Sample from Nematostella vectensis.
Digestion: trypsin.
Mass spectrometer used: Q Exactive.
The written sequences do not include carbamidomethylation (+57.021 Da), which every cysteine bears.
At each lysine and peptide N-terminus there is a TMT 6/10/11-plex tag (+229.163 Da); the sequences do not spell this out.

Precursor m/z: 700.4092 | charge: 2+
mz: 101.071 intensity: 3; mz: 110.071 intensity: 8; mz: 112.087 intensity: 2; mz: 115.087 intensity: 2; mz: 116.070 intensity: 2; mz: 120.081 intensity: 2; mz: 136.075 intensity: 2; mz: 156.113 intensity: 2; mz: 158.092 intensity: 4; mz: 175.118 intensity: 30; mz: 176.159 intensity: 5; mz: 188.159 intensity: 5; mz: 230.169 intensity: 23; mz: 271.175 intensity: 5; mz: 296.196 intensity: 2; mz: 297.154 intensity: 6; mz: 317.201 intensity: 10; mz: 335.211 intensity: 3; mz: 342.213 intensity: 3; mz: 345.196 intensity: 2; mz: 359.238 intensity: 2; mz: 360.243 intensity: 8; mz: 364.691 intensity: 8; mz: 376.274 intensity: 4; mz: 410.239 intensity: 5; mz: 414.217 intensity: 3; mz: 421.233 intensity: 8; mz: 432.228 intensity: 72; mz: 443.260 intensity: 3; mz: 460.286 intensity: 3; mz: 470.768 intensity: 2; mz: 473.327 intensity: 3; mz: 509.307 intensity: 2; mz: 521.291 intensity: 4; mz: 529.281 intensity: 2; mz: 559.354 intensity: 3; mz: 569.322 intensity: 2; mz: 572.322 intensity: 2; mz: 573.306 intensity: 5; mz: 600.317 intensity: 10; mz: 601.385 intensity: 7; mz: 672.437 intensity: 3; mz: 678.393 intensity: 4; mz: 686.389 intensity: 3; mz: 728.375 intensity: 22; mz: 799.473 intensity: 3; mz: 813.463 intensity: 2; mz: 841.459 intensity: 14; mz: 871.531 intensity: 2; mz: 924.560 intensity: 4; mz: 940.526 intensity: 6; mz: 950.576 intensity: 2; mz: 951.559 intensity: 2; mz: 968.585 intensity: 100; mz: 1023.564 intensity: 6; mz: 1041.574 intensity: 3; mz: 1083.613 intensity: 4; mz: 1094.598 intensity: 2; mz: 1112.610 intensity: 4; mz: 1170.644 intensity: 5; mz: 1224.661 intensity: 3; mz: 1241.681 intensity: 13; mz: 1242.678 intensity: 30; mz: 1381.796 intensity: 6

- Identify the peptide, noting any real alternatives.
  SDPAQLVTALR, almost certain

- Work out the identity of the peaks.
  175.118 is y1, 359.238 is y3, 460.286 is y4, 559.354 is y5, 672.437 is y6, 871.531 is y8, 968.585 is y9, 1083.613 is y10, 317.201 is b1, 432.228 is b2, 529.281 is b3, 600.317 is b4, 728.375 is b5, 841.459 is b6, 940.526 is b7, 1041.574 is b8, 1112.610 is b9, 158.092 is y1-NH3, 271.175 is y2-NH3, 342.213 is y3-NH3, 443.260 is y4-NH3, 950.576 is y9-H2O, 951.559 is y9-NH3, 414.217 is b2-H2O, 1023.564 is b8-H2O, 1094.598 is b9-H2O, 572.322 is a4, 813.463 is a6, 297.154 is internal PAQ, 410.239 is internal PAQL, 509.307 is internal PAQLV, 101.071 is imm(Q), 112.087 is imm(R-NH3), 230.169 is tag ion

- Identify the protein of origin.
  Uncharacterized protein (NEMVEDRAFT_v1g10193, A7SSX1), residues 185 to 195.

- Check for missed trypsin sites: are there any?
  The peptide contains none.

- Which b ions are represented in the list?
  b1, b2, b3, b4, b5, b6, b7, b8 and b9.